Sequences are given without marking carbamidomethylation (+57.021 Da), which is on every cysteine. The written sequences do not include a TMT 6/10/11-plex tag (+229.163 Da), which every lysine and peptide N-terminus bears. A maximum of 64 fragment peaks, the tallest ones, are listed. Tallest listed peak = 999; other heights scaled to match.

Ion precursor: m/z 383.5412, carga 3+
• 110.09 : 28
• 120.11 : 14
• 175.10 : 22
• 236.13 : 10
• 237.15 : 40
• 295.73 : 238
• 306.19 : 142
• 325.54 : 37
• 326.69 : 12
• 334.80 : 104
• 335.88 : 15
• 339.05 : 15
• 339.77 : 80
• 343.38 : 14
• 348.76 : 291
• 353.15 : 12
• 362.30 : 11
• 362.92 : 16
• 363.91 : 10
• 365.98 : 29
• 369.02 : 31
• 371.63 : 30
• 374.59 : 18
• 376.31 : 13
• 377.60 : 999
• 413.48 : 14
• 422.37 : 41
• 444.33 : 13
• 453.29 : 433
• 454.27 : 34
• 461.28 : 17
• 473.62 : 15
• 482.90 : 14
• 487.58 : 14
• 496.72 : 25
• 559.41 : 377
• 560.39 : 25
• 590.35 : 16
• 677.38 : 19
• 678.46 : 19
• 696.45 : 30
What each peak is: 110.09 is immonium H | 175.10 is y1 | 295.73 is y4^2+ | 306.19 is y2 | 339.77 is b4-H2O^2+ | 348.76 is b4^2+ | 377.60 is parent-H2O^3+ | 422.37 is b5^2+ | 453.29 is y3 | 454.27 is y3 isotope | 559.41 is b3 | 560.39 is b3 isotope | 590.35 is y4 | 696.45 is b4
Peptide: ITDHFMR
Reliability: 0.99
Molecular formula: C48[13C]4H82N13[15N]O13S | Theoretical neutral mass: 1147.6011 Da | Precursor error: +0.6 ppm | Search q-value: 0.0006 | Measured neutral mass: 1147.602 Da

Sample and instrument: Species of origin: Homo sapiens. Proteins were proteolysed with trypsin. MS instrument: Orbitrap Fusion Lumos | fragmentation: CID. The fragment scans are low resolution (about ±0.5 m/z).